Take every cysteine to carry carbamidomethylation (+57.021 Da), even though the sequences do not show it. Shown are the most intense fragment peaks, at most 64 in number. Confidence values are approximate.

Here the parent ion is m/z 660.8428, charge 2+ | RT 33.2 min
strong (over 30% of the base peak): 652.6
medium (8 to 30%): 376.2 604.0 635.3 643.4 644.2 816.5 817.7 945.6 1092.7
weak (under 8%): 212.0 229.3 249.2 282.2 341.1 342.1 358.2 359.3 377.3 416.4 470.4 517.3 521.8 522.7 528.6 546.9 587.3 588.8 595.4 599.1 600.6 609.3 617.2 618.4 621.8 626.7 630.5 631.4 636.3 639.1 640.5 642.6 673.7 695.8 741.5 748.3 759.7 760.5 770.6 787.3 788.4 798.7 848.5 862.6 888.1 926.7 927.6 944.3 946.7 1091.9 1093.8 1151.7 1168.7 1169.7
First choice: NNFEGEITK[Label:13C(6)]EK[Label:13C(6)]
ID confidence: 99%
Modifications: a heavy SILAC label on K9 and a heavy SILAC label on K11; Elemental formula: C44[13C]12H89N15O21; Share of listed intensity explained: 36%; Bond coverage: 9 of 10; Protein: Protein disulfide-isomerase (P4hb, P09103); Protein's organism: Mus musculus; Order taken from the database: G5-E6
What each peak is: 816.5 y7, 945.6 y8, 1092.7 y9, 604.0 y10++, 376.2 b3, 1093.8 y9 isotope, 630.5 y5, 946.7 y8 isotope, 517.3 y4, 927.6 y8-H2O, 282.2 y2, 229.3 b2, 359.3 b3-NH3, 546.9 y9++, 416.4 y3, 741.5 y6-H2O, 377.3 b3 isotope, 631.4 y5 isotope, 1168.7 b10, 1169.7 b10 isotope

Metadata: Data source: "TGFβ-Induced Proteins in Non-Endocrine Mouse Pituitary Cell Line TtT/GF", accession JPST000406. The sample material stems from Mus musculus. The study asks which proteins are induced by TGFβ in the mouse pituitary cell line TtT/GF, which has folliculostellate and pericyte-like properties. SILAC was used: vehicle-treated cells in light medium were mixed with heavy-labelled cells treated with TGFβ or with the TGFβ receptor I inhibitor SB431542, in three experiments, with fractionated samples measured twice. Recorded for this sample: strain: TtT/GF; material: cultured cells; silac mix: vehicle (light) and TGFβ (heavy); fraction: fraction 5. The protease used was trypsin. Run on LTQ Orbitrap. Fragment masses are of low resolution, good to about 0.5 m/z.